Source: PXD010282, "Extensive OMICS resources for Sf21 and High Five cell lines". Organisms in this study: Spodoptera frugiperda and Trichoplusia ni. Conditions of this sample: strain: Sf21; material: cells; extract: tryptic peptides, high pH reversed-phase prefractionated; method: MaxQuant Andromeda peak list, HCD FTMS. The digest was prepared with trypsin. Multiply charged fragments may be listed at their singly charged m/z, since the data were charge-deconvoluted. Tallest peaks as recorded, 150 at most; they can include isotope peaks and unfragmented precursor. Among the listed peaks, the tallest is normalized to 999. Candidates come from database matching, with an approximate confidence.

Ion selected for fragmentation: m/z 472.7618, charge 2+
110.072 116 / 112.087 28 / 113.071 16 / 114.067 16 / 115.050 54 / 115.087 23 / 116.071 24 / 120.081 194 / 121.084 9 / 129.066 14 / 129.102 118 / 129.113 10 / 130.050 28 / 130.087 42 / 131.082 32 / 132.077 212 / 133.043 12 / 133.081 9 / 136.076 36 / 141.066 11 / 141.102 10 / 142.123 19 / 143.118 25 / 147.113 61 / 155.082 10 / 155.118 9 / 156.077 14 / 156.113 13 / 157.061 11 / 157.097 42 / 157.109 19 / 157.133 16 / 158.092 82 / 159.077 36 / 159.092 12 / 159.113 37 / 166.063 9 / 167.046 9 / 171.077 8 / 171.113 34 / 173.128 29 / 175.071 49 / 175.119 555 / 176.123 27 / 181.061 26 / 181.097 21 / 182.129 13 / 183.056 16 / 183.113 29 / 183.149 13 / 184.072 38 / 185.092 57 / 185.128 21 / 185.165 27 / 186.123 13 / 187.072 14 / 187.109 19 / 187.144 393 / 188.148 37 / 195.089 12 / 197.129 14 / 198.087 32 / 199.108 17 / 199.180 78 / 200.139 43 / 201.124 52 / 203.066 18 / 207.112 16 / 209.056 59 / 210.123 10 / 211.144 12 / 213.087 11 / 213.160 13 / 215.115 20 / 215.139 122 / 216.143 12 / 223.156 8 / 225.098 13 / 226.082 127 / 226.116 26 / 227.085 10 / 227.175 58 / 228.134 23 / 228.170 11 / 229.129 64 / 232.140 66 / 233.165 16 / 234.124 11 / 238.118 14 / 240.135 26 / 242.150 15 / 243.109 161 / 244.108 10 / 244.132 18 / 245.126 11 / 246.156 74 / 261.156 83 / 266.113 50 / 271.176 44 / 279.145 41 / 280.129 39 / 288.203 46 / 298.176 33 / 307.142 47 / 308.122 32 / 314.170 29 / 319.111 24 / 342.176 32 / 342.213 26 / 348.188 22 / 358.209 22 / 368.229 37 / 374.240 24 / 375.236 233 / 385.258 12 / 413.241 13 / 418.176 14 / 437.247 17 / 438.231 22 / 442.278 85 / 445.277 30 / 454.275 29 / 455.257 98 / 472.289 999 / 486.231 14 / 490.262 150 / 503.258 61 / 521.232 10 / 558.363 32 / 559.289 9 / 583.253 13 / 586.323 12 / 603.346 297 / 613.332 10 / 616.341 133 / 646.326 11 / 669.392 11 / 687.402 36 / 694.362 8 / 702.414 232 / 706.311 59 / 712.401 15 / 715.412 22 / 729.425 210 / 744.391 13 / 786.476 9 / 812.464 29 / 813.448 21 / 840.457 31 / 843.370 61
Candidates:
1) NQVIDSLR, 0.99
Modified residues: none | Elemental formula: C39H69N13O14 | Mass error: +0.4 ppm | Intensity explained: 29% | Bonds covered: 6 of 7 | Residues whose order the peaks leave open: N1-Q2
Peak labels: {"175.119": "y1", "288.203": "y2", "375.236": "y3", "490.262": "y4", "603.346": "y5", "702.414": "y6", "243.109": "b2", "342.176": "b3", "455.257": "b4", "157.109": "y1-H2O", "158.092": "y1-NH3", "271.176": "y2-NH3", "358.209": "y3-NH3", "586.323": "y5-NH3", "812.464": "y7-H2O", "813.448": "y7-NH3", "225.098": "b2-H2O", "226.082": "b2-NH3", "437.247": "b4-H2O", "438.231": "b4-NH3", "215.115": "a2", "112.087": "immonium R-NH3", "129.113": "immonium R", "176.123": "y1 M+1", "227.085": "b2-NH3 M+1"}